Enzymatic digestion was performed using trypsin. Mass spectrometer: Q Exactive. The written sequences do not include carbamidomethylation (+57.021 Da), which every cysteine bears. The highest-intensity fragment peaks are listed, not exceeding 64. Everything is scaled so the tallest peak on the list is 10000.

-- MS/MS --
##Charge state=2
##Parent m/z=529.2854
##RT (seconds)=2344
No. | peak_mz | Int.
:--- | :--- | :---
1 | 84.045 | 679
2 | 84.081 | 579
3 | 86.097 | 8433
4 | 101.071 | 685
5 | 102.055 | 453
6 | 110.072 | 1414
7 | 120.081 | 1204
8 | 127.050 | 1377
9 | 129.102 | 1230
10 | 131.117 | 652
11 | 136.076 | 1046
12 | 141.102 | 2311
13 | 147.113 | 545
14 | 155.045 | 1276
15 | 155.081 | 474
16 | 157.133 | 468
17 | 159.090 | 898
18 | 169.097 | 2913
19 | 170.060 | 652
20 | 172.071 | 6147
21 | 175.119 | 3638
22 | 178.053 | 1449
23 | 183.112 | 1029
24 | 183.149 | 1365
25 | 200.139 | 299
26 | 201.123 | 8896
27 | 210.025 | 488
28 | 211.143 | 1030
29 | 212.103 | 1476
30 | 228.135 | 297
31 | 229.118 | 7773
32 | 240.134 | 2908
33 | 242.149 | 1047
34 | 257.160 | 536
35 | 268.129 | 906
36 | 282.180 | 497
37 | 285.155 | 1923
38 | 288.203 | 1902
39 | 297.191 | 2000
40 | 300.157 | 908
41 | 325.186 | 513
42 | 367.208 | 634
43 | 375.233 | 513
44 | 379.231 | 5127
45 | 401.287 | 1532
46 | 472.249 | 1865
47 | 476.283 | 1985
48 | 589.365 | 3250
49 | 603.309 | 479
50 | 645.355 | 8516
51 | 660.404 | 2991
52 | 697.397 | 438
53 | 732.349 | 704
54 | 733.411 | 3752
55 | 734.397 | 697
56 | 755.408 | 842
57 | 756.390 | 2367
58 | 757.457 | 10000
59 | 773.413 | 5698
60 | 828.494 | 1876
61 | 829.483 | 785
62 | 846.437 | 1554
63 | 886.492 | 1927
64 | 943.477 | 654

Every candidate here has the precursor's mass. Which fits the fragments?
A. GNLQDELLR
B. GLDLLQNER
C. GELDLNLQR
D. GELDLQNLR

It's A: GNLQDELLR.

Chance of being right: 99%
Matched peaks: 84.045 = imm(E-H2O), 86.097 = imm(L/I), 101.071 = imm(Q), 102.055 = imm(E), 155.045 = b2-NH3, 172.071 = b2, 175.119 = y1, 257.160 = a3, 268.129 = b3-NH3, 285.155 = b3, 288.203 = y2, 401.287 = y3, 645.355 = y5, 755.408 = y6-H2O, 756.390 = y6-NH3, 773.413 = y6, 886.492 = y7
Probably co-isolated: DLAPALTTVR/2 at m/z 528.81, with 229.118 = b2, 300.157 = b3, 375.233 = y3, 476.283 = y4, 589.365 = y5, 660.404 = y6, 757.457 = y7, 828.494 = y8